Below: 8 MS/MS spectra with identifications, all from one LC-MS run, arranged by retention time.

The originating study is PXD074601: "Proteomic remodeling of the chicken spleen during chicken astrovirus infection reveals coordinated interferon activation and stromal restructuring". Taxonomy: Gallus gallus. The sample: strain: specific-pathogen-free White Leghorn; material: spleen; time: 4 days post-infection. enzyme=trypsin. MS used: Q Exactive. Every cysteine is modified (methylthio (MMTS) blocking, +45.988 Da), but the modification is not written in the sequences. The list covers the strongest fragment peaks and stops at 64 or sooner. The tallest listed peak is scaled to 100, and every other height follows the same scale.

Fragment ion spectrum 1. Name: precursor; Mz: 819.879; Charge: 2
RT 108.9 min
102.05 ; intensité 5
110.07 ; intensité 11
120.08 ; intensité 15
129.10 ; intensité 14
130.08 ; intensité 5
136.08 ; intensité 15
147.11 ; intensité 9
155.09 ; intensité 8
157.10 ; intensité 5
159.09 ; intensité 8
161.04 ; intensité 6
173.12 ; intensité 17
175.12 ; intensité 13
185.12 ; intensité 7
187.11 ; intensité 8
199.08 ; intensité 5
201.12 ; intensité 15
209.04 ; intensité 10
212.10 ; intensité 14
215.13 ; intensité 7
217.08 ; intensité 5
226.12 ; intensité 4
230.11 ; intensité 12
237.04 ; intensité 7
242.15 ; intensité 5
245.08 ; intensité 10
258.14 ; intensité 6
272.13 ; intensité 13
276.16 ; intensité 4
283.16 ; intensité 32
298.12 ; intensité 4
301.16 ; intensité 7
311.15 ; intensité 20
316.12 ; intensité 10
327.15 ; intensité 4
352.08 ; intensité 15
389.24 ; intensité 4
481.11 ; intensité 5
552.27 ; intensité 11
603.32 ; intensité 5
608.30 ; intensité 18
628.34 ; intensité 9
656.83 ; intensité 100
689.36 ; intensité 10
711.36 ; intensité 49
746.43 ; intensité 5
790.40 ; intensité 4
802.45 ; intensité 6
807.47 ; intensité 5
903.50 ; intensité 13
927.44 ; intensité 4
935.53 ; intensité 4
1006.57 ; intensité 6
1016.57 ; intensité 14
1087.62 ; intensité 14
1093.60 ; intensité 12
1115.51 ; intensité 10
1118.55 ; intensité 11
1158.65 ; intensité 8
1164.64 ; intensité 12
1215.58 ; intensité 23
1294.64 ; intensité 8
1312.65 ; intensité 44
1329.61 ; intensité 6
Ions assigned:
- E immonium, 102.05
- H immonium, 110.07
- Y immonium, 136.08
- y1, 147.11
- a2, 209.04
- b2, 237.04
- y2, 276.16
- y3, 389.24
- b4, 481.11
- y5, 689.36
- y6, 802.45
- y7, 903.50
- y8, 1016.57
- y9, 1087.62
- y10, 1158.65
Assignment: SCDEAALTLHYLEK
Match confidence: 0.99
Molecular formula: C70H111N17O24S2; Calculated monoisotopic mass: 1637.7429 Da; Bonds covered: 10 of 13; Protein: Microtubule associated protein 1S (MAP1S, A0A8V1AF10); Protein positions: 361-374; Observed mass: 1637.743 Da

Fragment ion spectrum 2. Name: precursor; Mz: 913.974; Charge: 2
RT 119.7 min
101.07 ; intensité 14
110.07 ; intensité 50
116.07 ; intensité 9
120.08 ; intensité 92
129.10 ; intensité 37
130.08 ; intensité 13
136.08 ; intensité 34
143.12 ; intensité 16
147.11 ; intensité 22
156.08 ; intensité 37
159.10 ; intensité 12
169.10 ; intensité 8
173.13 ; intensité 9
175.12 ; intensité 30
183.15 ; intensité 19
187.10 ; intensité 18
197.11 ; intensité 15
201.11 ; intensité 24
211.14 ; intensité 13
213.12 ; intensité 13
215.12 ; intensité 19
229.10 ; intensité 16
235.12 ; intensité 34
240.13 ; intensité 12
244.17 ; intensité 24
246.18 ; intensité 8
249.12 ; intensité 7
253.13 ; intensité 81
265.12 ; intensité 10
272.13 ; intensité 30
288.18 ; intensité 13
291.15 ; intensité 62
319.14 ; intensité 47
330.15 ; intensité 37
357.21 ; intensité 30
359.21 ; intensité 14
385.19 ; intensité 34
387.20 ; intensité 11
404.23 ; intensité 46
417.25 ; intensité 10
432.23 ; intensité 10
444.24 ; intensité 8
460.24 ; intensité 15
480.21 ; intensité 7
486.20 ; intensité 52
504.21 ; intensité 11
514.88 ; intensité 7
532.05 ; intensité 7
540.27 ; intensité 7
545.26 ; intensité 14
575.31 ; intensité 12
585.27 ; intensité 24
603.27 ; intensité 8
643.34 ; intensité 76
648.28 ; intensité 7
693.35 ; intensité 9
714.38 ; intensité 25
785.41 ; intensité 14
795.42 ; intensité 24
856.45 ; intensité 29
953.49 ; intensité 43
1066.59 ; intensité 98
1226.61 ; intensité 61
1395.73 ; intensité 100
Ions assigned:
- F immonium, 120.08
- y1-H2O, 129.10
- y1, 147.11
- int. AAP, 240.13
- y2, 246.18
- a4, 291.15
- b4, 319.14
- a5, 404.23
- y4, 417.25
- b5, 432.23
- y12-H2O(2+), 575.31
- y6, 643.34
- y7, 714.38
- y8, 785.41
- y9, 856.45
- b10-H2O, 953.49
- y11, 1066.59
- y14, 1395.73
Assignment: GGGFLPMTPLAAAPEGNVK
Match confidence: 0.99
Molecular formula: C82H131N21O24S; Calculated monoisotopic mass: 1825.9397 Da; Bonds covered: 10 of 18; Protein: Inositol 1,4,5-trisphosphate receptor (ITPR1, A0A8V0ZJT0); Protein positions: 966-984; Observed mass: 1825.933 Da

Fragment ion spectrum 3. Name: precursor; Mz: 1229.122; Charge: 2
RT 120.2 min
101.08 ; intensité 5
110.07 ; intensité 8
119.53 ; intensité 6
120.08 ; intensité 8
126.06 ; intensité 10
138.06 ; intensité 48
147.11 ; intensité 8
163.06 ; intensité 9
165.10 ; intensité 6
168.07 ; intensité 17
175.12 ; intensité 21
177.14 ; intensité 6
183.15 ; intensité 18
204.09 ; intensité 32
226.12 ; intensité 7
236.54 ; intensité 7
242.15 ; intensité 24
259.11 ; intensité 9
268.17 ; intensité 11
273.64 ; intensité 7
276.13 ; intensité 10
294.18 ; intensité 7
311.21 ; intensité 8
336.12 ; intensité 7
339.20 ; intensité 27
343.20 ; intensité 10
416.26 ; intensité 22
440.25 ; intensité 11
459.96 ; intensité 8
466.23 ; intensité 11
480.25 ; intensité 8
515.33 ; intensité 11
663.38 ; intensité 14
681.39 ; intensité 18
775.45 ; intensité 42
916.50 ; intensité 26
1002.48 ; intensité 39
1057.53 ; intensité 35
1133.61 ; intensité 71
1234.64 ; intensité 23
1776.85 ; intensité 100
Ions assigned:
- F immonium, 120.08
- y1, 175.12
- int. GAP, 226.12
- b2, 242.15
- int. PIG, 268.17
- int. PIGA, 339.20
- b3, 343.20
- y3, 416.26
- b4, 440.25
- y4, 515.33
- b7-H2O, 663.38
- b7, 681.39
- y6, 775.45
- y9, 1133.61
- y10, 1234.64
- y15, 1776.85
Assignment: LQTPIGAPSDDQTPFNPYVLQR
Match confidence: 0.90
Molecular formula: C110H169N29O35; Calculated monoisotopic mass: 2456.2336 Da; Bonds covered: 10 of 21; Protein: Tyrosine-protein kinase SYK (SYK, F1N9Y5); Protein positions: 282-303; Observed mass: 2456.229 Da

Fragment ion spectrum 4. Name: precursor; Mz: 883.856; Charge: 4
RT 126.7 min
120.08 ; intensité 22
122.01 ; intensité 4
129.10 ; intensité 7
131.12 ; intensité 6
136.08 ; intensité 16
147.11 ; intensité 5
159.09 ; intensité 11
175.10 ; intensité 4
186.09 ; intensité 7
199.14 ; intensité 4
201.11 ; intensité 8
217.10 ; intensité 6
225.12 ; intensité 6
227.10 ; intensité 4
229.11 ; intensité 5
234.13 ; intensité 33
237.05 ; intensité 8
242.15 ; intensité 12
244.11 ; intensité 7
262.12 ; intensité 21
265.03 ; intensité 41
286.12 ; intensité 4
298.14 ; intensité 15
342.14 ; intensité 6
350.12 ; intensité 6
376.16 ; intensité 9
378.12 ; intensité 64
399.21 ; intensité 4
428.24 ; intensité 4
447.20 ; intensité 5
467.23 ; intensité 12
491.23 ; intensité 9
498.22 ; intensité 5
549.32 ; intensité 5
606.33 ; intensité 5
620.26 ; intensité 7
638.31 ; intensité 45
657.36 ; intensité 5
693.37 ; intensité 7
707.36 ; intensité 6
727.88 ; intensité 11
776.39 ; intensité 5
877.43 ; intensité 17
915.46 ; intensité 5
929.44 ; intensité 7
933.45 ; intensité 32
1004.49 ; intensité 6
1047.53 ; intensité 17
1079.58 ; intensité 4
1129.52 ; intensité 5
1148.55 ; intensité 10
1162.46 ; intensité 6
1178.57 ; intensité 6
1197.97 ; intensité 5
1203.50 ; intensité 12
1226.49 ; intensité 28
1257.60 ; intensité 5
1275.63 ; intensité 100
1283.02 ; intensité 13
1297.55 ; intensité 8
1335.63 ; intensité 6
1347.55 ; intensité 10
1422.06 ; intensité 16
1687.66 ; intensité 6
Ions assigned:
- F immonium, 120.08
- y1-H2O, 129.10
- Y immonium, 136.08
- y1, 147.11
- W immonium, 159.09
- a2, 234.13
- int. LGA, 242.15
- b2, 262.12
- int. APE, 298.14
- b3, 376.16
- b4, 447.20
- y8(2+), 467.23
- y6, 707.36
- y8-H2O, 915.46
- y8, 933.45
- y9, 1004.49
- y11, 1148.55
- y21(2+), 1162.46
- y22(2+), 1197.97
- y23(2+), 1226.49
- y24(2+), 1283.02
- y12, 1297.55
- y25(2+), 1347.55
- y26(2+), 1422.06
Assignment: NFNAGWCELGASDRPCASTYCGSAPESEKESK
Match confidence: 0.90
Molecular formula: C144H218N40O52S6; Calculated monoisotopic mass: 3531.3968 Da; Bonds covered: 15 of 31; Protein: Carboxypeptidase B (CPB1, E1BW20); Protein positions: 253-284; Observed mass: 3531.395 Da

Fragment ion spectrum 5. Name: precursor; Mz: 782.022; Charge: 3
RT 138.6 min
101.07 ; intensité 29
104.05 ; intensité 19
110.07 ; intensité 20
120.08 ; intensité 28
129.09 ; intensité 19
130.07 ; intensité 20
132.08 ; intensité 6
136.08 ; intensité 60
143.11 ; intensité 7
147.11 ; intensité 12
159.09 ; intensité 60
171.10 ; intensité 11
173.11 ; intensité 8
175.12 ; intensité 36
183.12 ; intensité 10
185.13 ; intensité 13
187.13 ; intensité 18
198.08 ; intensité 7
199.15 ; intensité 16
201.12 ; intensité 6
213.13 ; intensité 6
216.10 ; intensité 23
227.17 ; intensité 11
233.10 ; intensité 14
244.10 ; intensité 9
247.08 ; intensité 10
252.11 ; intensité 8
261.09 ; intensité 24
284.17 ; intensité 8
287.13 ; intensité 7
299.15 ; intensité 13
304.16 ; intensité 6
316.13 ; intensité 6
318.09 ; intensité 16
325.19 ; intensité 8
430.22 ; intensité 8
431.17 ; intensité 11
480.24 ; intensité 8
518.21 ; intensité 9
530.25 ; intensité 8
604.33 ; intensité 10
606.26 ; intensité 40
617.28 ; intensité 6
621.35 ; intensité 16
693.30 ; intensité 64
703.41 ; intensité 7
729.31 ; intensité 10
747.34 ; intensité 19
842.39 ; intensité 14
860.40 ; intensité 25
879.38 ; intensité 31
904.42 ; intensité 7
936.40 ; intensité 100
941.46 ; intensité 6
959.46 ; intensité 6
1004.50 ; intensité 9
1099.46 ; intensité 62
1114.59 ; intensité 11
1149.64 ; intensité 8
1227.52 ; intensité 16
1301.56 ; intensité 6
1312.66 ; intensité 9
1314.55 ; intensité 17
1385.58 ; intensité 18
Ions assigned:
- Q immonium, 101.07
- M immonium, 104.05
- Y immonium, 136.08
- W immonium, 159.09
- y1, 175.12
- int. AL, 185.13
- int. ME-CO, 233.10
- int. ME, 261.09
- y2-NH3, 287.13
- y2, 304.16
- int. PCA, 318.09
- b3-H2O, 325.19
- int. PCAL, 431.17
- int. PCALV, 530.25
- y5, 606.26
- y6, 693.30
- b7-H2O, 729.31
- b8-H2O, 842.39
- b8, 860.40
- y7, 879.38
- y8, 936.40
- b9-H2O, 941.46
- b9, 959.46
- y9, 1099.46
- y10, 1227.52
- y11, 1314.55
- y12, 1385.58
Assignment: LTQSPCALVASQYGWSGNMER
Match confidence: 0.99
Molecular formula: C99H154N28O32S3; Calculated monoisotopic mass: 2343.0446 Da; Bonds covered: 11 of 20; Observed mass: 2343.044 Da

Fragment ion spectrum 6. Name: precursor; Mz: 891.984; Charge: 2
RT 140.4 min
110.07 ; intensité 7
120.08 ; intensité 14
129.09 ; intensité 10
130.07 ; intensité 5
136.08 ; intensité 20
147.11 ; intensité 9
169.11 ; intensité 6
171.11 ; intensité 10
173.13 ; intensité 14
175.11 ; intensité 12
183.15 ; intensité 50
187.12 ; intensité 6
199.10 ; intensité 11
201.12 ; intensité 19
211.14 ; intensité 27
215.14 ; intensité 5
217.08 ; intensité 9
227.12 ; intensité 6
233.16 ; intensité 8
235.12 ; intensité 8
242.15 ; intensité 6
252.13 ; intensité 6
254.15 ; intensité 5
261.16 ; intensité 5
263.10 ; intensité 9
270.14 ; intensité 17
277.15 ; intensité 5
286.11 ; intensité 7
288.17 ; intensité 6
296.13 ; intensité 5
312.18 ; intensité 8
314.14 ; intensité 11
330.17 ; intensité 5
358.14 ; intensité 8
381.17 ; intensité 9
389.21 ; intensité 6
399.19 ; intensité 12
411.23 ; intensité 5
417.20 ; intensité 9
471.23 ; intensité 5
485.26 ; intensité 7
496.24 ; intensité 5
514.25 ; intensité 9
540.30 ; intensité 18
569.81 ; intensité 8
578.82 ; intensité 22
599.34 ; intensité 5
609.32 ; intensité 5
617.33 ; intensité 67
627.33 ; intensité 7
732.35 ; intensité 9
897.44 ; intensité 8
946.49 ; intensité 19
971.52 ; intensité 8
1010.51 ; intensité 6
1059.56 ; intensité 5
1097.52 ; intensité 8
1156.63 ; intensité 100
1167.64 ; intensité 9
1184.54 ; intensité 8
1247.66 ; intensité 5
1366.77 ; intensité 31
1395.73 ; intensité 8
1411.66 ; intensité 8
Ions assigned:
- y1, 147.11
- a2, 173.13
- b2, 201.12
- int. PI, 211.14
- int. LT, 215.14
- int. SE, 217.08
- b3-H2O, 270.14
- int. SEP-H2O, 296.13
- int. SEP, 314.14
- int. TLD, 330.17
- int. PME, 358.14
- b4-H2O, 399.19
- b4, 417.20
- int. PMEL, 471.23
- b5-H2O, 496.24
- b5, 514.25
- int. PLTLD, 540.30
- y10-H2O(2+), 569.81
- y10(2+), 578.82
- b6-H2O, 609.32
- y5, 617.33
- b6, 627.33
- y6, 732.35
- y8, 946.49
- y9, 1059.56
- y10, 1156.63
- y12, 1366.77
Assignment: LSSEPIPLTLDPMELK
Match confidence: 0.99
Molecular formula: C80H135N17O26S; Calculated monoisotopic mass: 1781.9485 Da; Bonds covered: 9 of 15; Protein: Surfeit locus protein 1 (SURF1, Q800L1); Protein positions: 108-123; Observed mass: 1781.953 Da

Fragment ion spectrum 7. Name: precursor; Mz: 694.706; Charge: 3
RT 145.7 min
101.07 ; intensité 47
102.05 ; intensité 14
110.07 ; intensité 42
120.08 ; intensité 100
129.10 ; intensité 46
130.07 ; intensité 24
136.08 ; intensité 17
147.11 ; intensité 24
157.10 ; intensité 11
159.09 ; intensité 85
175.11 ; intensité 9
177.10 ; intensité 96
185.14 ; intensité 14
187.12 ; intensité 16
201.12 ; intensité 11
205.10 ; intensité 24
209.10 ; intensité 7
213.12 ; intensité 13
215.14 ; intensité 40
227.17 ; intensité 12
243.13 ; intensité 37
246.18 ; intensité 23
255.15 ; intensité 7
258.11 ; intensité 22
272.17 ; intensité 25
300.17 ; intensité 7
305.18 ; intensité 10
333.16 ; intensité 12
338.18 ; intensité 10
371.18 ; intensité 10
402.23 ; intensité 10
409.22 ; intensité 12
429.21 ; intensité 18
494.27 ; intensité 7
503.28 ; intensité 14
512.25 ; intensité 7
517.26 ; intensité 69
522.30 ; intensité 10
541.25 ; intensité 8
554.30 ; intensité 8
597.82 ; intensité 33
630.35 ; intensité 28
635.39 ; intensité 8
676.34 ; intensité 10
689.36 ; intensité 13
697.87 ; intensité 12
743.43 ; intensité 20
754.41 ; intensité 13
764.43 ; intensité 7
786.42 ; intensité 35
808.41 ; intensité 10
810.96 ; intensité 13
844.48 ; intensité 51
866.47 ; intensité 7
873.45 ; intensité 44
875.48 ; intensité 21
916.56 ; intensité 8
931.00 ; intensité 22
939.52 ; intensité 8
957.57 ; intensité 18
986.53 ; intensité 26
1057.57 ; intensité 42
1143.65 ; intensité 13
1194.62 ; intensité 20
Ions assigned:
- Q immonium, 101.07
- H immonium, 110.07
- F immonium, 120.08
- y1, 147.11
- W immonium, 159.09
- a2, 177.10
- b2, 205.10
- int. HA, 209.10
- y2, 246.18
- int. QE, 258.11
- b3, 333.16
- int. SLH, 338.18
- int. SLHA, 409.22
- y5, 503.28
- y11(2+), 597.82
- y6, 689.36
- y13(2+), 697.87
- y14(2+), 754.41
- y7, 786.42
- y15(2+), 810.96
- y16-H2O(2+), 866.47
- y8, 873.45
- y16(2+), 875.48
- y17-NH3(2+), 931.00
- y17(2+), 939.52
- y9, 986.53
- y10, 1057.57
- y11, 1194.62
Assignment: GFQELLSLHAISPWGAEVK
Match confidence: 0.99
Molecular formula: C97H148N24O27; Calculated monoisotopic mass: 2081.0946 Da; Bonds covered: 14 of 18; Protein: Poly [ADP-ribose] polymerase 1 (PARP1, P26446); Protein positions: 465-483; Observed mass: 2081.096 Da
Apparently also in the isolation window: LEWLTLLPDASK (2+), giving b2 243.13, y3 305.18, b3 429.21, y5 517.26, y6 630.35, y7 743.43, y8 844.48, y10 1143.65

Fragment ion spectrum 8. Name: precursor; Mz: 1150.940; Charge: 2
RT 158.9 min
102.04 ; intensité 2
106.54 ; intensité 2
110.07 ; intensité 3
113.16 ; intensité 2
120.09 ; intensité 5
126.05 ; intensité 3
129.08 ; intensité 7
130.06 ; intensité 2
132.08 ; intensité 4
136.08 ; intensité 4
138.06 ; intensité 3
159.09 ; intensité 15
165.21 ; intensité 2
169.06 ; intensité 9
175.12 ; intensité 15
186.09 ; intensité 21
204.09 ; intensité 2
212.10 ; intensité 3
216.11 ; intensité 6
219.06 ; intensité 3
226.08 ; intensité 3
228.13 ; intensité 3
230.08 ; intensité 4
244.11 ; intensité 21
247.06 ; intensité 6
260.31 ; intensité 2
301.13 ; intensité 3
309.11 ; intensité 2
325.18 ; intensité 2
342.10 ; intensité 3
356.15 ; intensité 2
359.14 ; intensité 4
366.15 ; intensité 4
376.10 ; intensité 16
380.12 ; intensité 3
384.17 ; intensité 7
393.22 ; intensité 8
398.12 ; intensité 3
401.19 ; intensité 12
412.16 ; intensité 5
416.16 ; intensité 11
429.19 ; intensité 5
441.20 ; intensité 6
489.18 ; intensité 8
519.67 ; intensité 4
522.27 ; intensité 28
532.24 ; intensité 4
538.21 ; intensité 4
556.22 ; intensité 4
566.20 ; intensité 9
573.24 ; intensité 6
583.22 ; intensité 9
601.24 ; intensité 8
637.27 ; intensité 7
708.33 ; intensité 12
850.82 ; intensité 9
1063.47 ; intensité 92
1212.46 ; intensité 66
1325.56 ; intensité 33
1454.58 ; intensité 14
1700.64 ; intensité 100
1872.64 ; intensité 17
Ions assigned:
- W immonium, 159.09
- b2-NH3, 169.06
- y1, 175.12
- b2, 186.09
- int. GW-CO, 216.11
- int. PC-CO, 219.06
- b3-NH3, 226.08
- int. GW, 244.11
- int. PC, 247.06
- int. GWG, 301.13
- int. WGD, 359.14
- int. PCE, 376.10
- y3, 393.22
- a4, 401.19
- b4-NH3, 412.16
- int. GWGD, 416.16
- b4, 429.19
- int. PCEL, 489.18
- y4, 522.27
- a6, 573.24
- b6-H2O, 583.22
- b6, 601.24
- y6, 708.33
- y14(2+), 850.82
- y9, 1063.47
- y10, 1212.46
- y11, 1325.56
- y14, 1700.64
Assignment: GQGWGDPCELCPEEADEAFR
Match confidence: 0.99
Molecular formula: C95H137N25O34S4; Calculated monoisotopic mass: 2299.8643 Da; Bonds covered: 10 of 19; Protein: Fibrillin-1 (FBN1, A0A8V0ZDK1); Protein positions: 2087-2106; Observed mass: 2299.865 Da